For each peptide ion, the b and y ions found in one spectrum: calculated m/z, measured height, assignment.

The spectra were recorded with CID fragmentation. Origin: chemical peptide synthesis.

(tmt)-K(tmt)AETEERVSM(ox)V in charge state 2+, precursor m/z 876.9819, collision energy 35
1017.598:1000 b5
736.366:667 y6
651.875:500 b7++
787.508:500 b3
818.442:500 b10++
587.428:333 b1
1146.641:333 b6
701.409:167 b8++
744.925:167 b9++
966.456:167 y8

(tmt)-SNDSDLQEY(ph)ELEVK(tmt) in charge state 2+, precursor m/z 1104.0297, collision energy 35
376.276:1000 y1
748.331:950 b5
989.474:870 b7
546.272:820 b3
1459.728:660 y9
1661.787:510 y11
717.471:460 y4
1218.586:420 y7
945.932:380 y13++
861.415:370 b6
1831.784:350 b13
475.344:320 y2
1089.543:320 y6
846.513:310 y5
1732.715:230 b12
1118.516:190 b8
730.368:180 y9++
1603.673:180 b11
1361.546:170 b9
1490.589:170 b10
604.387:160 y3
787.881:160 y10++
831.397:150 y11++
673.826:120 y8++
888.911:120 y12++
431.245:110 b2
633.304:100 b4
1776.814:80 y12
1574.755:50 y10
1346.644:40 y8
317.202:30 b1
1890.857:30 y13
609.796:20 y7++

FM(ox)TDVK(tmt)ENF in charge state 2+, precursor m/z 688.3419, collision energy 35
605.802:1000 b8++
541.290:820 y7++
1081.573:660 y7
614.808:640 y8++
766.430:560 y4
610.254:300 b5
295.111:260 b2
865.498:260 y5
980.525:260 y6
548.781:240 b7++
967.512:220 b6
511.186:160 b4
1096.555:160 b7
484.260:140 b6++
409.172:120 y3
396.159:80 b3
280.129:60 y2
490.766:40 y6++
383.718:20 y4++
433.253:20 y5++

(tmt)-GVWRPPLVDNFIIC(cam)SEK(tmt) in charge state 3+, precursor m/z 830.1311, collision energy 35
625.366:1000 b9++
755.922:850 b11++
812.464:640 b12++
865.465:550 y5
752.381:530 y4
1239.661:430 y8
682.388:400 b10++
869.006:360 b13++
592.350:240 y3
978.549:190 y6
376.276:160 y1
1057.059:140 b16++
880.976:100 y13++
505.318:90 y2
728.440:80 b4
1052.067:80 y15++
567.853:70 b8++
949.021:70 b14++
1125.618:70 y7
1249.725:70 b9
992.537:60 b15++
386.260:40 b2
572.339:40 b3
1101.601:40 y16++
287.192:30 b1
364.724:30 b4++
518.319:30 b7++
1134.698:30 b8
1354.687:30 y9
1363.768:30 b10
1510.837:30 b11
1623.921:30 b12
783.924:20 y11++
959.027:20 y14++
1035.630:20 b7
1737.005:20 b13
1453.756:10 y10
1760.945:10 y13

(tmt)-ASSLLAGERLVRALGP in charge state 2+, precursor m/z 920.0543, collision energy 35
862.523:1000 b15++
741.951:370 b12++
881.568:350 y8
958.541:260 b8
701.440:230 b5
588.355:200 b4
772.477:190 b6
777.470:180 b13++
834.012:180 b14++
725.467:110 y7
475.271:100 b3
829.498:90 b7
769.954:80 y15++
1114.642:80 b9
1138.669:70 y11
663.901:60 b11++
569.838:50 y11++
612.383:50 y6
726.438:50 y14++
1067.632:50 y10
1326.794:50 b11
513.314:40 y5
557.825:40 b9++
626.380:40 y12++
1251.753:40 y12
1667.017:40 b14
301.207:30 b1
388.239:30 b2
682.922:30 y13++
614.367:20 b10++
1227.726:20 b10
1364.837:20 y13
1538.901:20 y15
1010.611:10 y9

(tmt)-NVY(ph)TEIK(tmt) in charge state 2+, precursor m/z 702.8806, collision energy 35
376.276:1000 y1
489.360:830 y2
344.213:700 b1
916.401:650 b5
1029.486:580 b6
962.480:490 y5
1061.548:470 y6
686.311:430 b3
443.282:400 b2
719.450:270 y4
618.402:200 y3
787.359:100 b4
531.278:20 y6++